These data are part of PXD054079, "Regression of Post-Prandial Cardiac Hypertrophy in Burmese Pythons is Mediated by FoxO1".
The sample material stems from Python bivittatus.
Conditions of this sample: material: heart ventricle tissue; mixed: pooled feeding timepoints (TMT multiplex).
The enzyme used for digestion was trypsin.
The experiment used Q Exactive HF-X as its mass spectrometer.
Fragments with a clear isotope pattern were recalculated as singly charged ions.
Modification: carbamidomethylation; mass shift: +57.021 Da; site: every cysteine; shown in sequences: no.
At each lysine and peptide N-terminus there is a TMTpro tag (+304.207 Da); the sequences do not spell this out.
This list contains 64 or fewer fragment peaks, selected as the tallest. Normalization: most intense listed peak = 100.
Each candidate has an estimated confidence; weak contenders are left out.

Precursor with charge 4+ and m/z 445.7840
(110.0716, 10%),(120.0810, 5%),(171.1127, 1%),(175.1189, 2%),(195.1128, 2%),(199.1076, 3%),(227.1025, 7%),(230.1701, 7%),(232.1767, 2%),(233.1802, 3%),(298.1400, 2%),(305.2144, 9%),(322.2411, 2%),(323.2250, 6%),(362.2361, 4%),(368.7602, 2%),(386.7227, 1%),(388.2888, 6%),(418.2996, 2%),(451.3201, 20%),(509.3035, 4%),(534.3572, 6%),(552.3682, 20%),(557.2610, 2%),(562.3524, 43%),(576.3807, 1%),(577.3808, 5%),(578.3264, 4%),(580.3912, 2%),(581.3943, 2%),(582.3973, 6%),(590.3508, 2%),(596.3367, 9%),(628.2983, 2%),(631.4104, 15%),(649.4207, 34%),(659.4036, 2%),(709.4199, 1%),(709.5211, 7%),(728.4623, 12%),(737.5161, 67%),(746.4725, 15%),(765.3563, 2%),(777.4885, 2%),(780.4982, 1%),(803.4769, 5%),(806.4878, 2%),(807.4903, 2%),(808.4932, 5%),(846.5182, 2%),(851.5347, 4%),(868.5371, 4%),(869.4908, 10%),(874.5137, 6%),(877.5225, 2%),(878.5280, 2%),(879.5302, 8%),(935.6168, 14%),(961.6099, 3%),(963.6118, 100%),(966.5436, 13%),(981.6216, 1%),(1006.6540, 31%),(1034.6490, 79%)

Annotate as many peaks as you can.
y1 +K 451.3201, y2 +T 552.3682, y3 +P 649.4207, y4 +P 746.4725, b1 +K 737.5161, b3 +PE 963.6118, b4 +A 1034.6490, y2-H2O 534.3572, y3-H2O 631.4104, y4-H2O 728.4623, a1 709.5211, a3 935.6168, a4 1006.6540, int. PT-CO 171.1127, int. PP 195.1128, int. PT 199.1076, int. PE 227.1025, int. PEA 298.1400, whole tag 305.2144

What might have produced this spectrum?
* KPEAPPTK (prob. 99%)

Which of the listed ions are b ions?
b1, b3 and b4.

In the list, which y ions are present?
y1, y2, y3 and y4.